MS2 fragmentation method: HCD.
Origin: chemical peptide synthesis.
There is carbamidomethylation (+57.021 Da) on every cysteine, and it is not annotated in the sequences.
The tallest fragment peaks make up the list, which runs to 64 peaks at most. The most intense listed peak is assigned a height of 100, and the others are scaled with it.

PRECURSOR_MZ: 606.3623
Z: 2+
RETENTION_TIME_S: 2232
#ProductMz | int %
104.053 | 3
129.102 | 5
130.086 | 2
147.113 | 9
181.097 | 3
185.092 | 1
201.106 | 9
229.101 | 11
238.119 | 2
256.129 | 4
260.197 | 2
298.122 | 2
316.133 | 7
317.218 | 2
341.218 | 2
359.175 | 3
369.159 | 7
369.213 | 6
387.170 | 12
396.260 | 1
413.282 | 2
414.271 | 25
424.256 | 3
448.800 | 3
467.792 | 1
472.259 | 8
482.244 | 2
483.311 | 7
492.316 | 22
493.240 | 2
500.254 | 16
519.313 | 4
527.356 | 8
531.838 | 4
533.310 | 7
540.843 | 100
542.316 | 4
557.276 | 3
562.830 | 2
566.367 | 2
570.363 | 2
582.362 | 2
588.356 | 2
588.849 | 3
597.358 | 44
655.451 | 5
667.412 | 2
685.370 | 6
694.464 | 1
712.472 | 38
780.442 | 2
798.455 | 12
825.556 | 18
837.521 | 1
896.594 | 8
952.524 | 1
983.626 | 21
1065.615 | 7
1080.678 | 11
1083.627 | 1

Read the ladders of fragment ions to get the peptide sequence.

Converting the precursor at m/z 606.3623 (2+) to neutral mass gives 1210.710 Da.

The y series is read from the C-terminus and starts from water plus a proton (19.018):
y1 147.113: +128.095 = K
y2 260.197: +113.084 = L/I
y3 317.218: +57.021 = G
y4 414.271: +97.053 = P
y5 527.356: +113.085 = L/I
y6 655.451: +128.095 = K
y7 712.472: +57.021 = G
y8 825.556: +113.084 = L/I
y9 896.594: +71.038 = A
y10 983.626: +87.032 = S
y11 1080.678: +97.052 = P
Intact peptide (MH+) less the final y ion: 131.04 = M

b series (read from the N-terminus; start 1.007, a proton):
b2 229.101: +228.094 = a gap that fits D + L/I, or E + V, or M + P, or N + N (order open)
b3 316.133: +87.032 = S
b4 387.170: +71.037 = A
b5 500.254: +113.084 = L/I
b6 557.276: +57.022 = G
b7 685.370: +128.094 = K
b8 798.455: +113.085 = L/I
b10 952.524: +154.069 = a gap that fits G + P (order open)
b11 1065.615: +113.091 = L/I
Whole peptide (MH+, less water) minus the last b ion: 128.09 = K

The sequence assigned to this spectrum is MPSALGKLPGLK, and its computed mass is 1210.711 Da. These steps cannot tell L from I.

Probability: 99%
What each peak is: 147.113 = y1, 260.197 = y2, 317.218 = y3, 414.271 = y4, 527.356 = y5, 655.451 = y6, 712.472 = y7, 825.556 = y8, 413.282 = y8++, 896.594 = y9, 448.800 = y9++, 983.626 = y10, 492.316 = y10++, 1080.678 = y11, 540.843 = y11++, 229.101 = b2, 316.133 = b3, 387.170 = b4, 500.254 = b5, 557.276 = b6, 685.370 = b7, 798.455 = b8, 952.524 = b10, 1065.615 = b11, 533.310 = b11++, 129.102 = y1-H2O, 130.086 = y1-NH3, 396.260 = y4-H2O, 483.311 = y10-H2O++, 531.838 = y11-H2O++, 298.122 = b3-H2O, 369.159 = b4-H2O, 482.244 = b5-H2O, 780.442 = b8-H2O, 201.106 = a2, 359.175 = a4, 472.259 = a5, 597.358 = parent-H2O++, 185.092 = internal PS, 238.119 = internal PSA-H2O, 256.129 = internal PSA, 369.213 = internal PSAL, 104.053 = imm. M